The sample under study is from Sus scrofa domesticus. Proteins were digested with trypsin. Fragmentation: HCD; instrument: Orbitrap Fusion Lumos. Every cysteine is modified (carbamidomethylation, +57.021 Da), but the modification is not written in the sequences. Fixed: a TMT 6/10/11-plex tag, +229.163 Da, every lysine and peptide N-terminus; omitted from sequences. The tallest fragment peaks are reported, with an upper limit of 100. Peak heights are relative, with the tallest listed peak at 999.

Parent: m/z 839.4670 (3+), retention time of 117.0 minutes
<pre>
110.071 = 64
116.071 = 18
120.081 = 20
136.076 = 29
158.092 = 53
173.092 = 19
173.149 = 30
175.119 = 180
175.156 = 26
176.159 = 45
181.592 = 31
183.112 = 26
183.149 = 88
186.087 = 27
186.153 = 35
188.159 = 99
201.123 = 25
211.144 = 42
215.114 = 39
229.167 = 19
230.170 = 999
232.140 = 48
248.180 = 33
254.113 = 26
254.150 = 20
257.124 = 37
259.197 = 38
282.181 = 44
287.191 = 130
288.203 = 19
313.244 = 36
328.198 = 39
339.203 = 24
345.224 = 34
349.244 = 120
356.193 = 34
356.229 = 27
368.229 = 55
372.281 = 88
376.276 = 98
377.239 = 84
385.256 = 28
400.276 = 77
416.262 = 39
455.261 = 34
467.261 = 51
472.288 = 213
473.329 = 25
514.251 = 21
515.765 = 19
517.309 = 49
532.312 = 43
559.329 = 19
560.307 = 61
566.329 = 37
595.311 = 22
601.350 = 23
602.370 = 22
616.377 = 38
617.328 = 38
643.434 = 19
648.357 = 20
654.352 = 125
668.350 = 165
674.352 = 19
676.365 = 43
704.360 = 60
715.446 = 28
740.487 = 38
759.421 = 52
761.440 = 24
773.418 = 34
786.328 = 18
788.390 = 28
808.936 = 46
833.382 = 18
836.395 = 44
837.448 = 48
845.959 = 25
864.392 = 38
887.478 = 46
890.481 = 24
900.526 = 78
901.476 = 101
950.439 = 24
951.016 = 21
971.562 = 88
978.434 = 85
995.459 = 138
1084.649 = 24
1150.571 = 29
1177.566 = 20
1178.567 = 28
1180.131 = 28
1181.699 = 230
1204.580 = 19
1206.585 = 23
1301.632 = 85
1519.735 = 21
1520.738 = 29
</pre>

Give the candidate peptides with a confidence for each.
GLCGSCNKPIAGQVVTALGR
How sure: 0.99

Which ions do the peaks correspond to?
158.092 y1-NH3 | 175.119 y1 | 215.114 y2-NH3 | 230.170 intact tag | 232.140 y2 | 257.124 internal-AGQ | 259.197 a1 | 282.181 internal-PIA | 287.191 b1 | 328.198 y3-NH3 | 339.203 internal-PIAG | 345.224 y3 | 356.193 internal-AGQV | 372.281 a2 | 400.276 b2 | 416.262 y4 | 467.261 internal-PIAGQ | 517.309 y5 | 532.312 a3 | 560.307 b3 | 566.329 internal-PIAGQV | 616.377 y6 | 617.328 b4 | 668.350 b8++ | 676.365 a5 | 704.360 b5 | 715.446 y7 | 773.418 b10++ | 808.936 b11++ | 836.395 a6 | 837.448 b12++ | 864.392 b6 | 900.526 y9 | 901.476 b13++ | 950.439 a7 | 951.016 b14++ | 971.562 y10 | 978.434 b7 | 1084.649 y11 | 1181.699 y12

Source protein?
Transforming growth factor beta 1 induced transcript 1 (TGFB1I1, A0A8D0XXP5), residues 221 to 240 (other genes whose proteins hold it: 1).

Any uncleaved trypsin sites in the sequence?
None.

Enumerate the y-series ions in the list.
y1, y2, y3, y4, y5, y6, y7, y9, y10, y11 and y12.

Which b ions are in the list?
b1, b2, b3, b4, b5, b6, b7, b8, b10, b11, b12, b13 and b14.